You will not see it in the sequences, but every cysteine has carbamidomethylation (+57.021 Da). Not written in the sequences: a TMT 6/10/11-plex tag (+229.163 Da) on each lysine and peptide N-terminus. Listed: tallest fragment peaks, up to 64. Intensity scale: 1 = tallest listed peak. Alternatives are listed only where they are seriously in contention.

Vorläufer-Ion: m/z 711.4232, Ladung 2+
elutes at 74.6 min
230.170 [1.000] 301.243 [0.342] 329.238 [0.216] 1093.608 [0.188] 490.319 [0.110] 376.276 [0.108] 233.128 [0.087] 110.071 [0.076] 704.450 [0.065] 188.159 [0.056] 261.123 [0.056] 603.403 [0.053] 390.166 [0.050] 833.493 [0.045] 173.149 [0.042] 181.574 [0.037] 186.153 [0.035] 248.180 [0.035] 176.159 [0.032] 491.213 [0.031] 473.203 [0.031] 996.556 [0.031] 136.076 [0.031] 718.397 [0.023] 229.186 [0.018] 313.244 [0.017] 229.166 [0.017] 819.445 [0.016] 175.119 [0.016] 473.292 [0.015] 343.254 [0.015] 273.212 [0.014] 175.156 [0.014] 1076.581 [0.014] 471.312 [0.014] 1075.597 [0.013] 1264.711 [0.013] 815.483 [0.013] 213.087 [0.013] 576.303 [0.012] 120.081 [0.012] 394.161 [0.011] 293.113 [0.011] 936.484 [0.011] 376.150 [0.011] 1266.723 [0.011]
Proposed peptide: VPYETLNK
Estimated confidence: 99%
Modified residues: only the fixed ones | Chemical formula: C60[13C]8H110N12[15N]2O18 | Theoretical neutral mass: 1420.8332 Da | Precursor error: -0.9 ppm | Explained intensity: 82% | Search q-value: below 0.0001 | Species: Mus musculus | Neutral mass: 1420.832 Da | Order taken from the database: none
Peaks accounted for: 376.276: y1; 490.319: y2; 603.403: y3; 704.450: y4; 833.493: y5; 996.556: y6; 1093.608: y7; 329.238: b1; 718.397: b4; 819.445: b5; 473.292: y2-NH3; 815.483: y5-H2O; 1075.597: y7-H2O; 1076.581: y7-NH3; 301.243: a1; 233.128: internal PY-CO; 261.123: internal PY; 293.113: internal YE; 376.150: internal YET-H2O; 390.166: internal PYE; 394.161: internal YET; 491.213: internal PYET; 136.076: imm Y; 230.170: intact tag

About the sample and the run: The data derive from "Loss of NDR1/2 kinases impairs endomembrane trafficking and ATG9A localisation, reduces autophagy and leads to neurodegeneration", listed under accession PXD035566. Sample: Mus musculus. Sample conditions: strain: C57BL/6J background; material: hippocampus; time: postnatal day 20; extract: total proteome (phospho-enrichment flow-through), high-pH reversed-phase fraction; tmt mix: 5 control and 5 Ndr1/2 double knockout hippocampi; fraction: high-pH fraction 4. Protein cleavage by trypsin. The fragmentation method was HCD, and the measurements were made on Orbitrap Eclipse.